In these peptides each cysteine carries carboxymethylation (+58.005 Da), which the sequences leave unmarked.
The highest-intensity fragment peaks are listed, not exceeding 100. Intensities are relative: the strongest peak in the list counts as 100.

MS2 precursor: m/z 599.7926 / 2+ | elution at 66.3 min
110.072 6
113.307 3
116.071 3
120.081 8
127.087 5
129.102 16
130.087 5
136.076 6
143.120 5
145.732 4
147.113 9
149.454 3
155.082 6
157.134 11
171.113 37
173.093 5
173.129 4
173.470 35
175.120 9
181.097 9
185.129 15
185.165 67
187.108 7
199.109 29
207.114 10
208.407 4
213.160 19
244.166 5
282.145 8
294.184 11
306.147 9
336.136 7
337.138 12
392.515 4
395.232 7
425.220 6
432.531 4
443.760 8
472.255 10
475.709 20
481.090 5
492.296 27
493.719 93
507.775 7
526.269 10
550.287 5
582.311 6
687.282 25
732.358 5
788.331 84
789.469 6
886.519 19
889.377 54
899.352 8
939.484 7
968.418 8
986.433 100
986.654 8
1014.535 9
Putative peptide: VIPTTCTYSR (99%)
PTMs: only the fixed ones
Molecular formula: C51H83N13O18S
Intensity explained: 59%
Backbone bonds with an ion: 7 of 9
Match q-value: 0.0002
Species: Homo sapiens
Ions assigned: y1 175.120, y3 425.220, y4 526.269, y5 687.282, y6 788.331, y7 889.377, y8 986.433, y8^2 493.719, b2 213.160, y8-H2O 968.418, a2 185.165, int. PT-CO 171.113, int. PT-H2O 181.097, int. PT 199.109, imm. Y 136.076

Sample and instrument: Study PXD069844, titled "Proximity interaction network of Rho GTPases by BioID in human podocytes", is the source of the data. Origin (species): Homo sapiens. Experimental condition: material: immortalized podocytes, streptavidin pulldown; treatment: BioID bait Rac1; genotype: wild type. Protease: trypsin. Measured on Orbitrap Fusion.